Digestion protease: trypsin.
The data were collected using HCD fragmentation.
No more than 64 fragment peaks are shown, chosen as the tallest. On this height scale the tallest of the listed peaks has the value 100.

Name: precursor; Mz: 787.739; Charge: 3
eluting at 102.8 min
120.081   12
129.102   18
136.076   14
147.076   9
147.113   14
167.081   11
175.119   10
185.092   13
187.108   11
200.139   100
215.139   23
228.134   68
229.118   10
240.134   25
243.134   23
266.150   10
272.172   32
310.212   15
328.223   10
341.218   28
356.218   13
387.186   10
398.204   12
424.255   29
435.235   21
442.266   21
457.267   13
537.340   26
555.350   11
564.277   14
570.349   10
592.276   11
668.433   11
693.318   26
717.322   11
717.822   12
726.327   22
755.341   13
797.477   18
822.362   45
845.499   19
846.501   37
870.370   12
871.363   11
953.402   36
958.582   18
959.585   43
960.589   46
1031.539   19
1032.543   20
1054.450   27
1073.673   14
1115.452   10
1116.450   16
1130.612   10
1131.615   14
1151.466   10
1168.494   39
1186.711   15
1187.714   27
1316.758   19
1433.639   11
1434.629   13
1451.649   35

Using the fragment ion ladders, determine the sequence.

Charge 3+ and m/z 787.739 put the neutral mass of the precursor at 2360.195 Da.

Reading the y ions from the C-terminus, with water plus a proton (19.018) as the start:
y1 175.119: +156.101 = R
y2 272.172: +97.053 = P
y3 435.235: +163.063 = Y
y4 564.277: +129.042 = E
y5 693.318: +129.041 = E
y6 822.362: +129.044 = E
y7 953.402: +131.040 = M
y8 1054.450: +101.048 = T
y9 1168.494: +114.044 = N
y(n) 1451.649: +283.155 = a stretch that the mass alone does not identify
Step from the last y ion to MH+: 909.55 = a stretch that the mass alone does not identify

From a start of one proton (1.007), the b ions read from the N-terminal end:
b2 228.134: +227.127 = a gap that could be A + R, or L/I + N, or Q + V
b3 341.218: +113.084 = L/I
b4 442.266: +101.048 = T
b5 555.350: +113.084 = L/I
b6 668.433: +113.083 = L/I
b7 797.477: +129.044 = E

From b 797.477, y 1451.649 and the neutral mass: 113.08 = L/I

Reading, N- to C-terminus: [227.127]LTLLEL[283.155]NTMEEEYPR (unresolved stretches are given as masses). Leu and Ile weigh the same, so both are written L.

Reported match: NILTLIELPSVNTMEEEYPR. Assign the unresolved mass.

The gap of 227.127 is NI, calculated 227.127.
The gap of 283.155 is PSV, calculated 283.153.
Total: 2360.193 Da calculated, 2360.195 Da from the precursor.

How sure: 99%
Marked peaks: y1 175.12, y2 272.17, y3 435.24, y4 564.28, y5 693.32, y6 822.36, y7 953.40, y8 1054.45, y9 1168.49, y12 1451.65, y12^2 726.33, b2 228.13, b3 341.22, b4 442.27, b5 555.35, b6 668.43, b7 797.48, y9-NH3 1151.47, y12-H2O 1433.64, y12-NH3 1434.63, y12-H2O^2 717.32, b4-H2O 424.26, b5-H2O 537.34, a2 200.14, int(PS-H2O) 167.08, int(PS) 185.09, int(SV) 187.11, int(LT) 215.14, int(IE) 243.13, int(ILT-H2O) 310.21, int(ILT) 328.22, int(LIE) 356.22, int(PSVN) 398.20, int(TLIE) 457.27, immonium Y 136.08, y12-H2O^2 isotope 717.82
Probable second peptide in the scan: LKAEDFIVDVINMDYGMQEK, charge 3, m/z 786.72; its peaks: y1 147.11, y5 592.28, y6 755.34, y7 870.37, b9 1031.54, y9 1115.45, b10 1130.61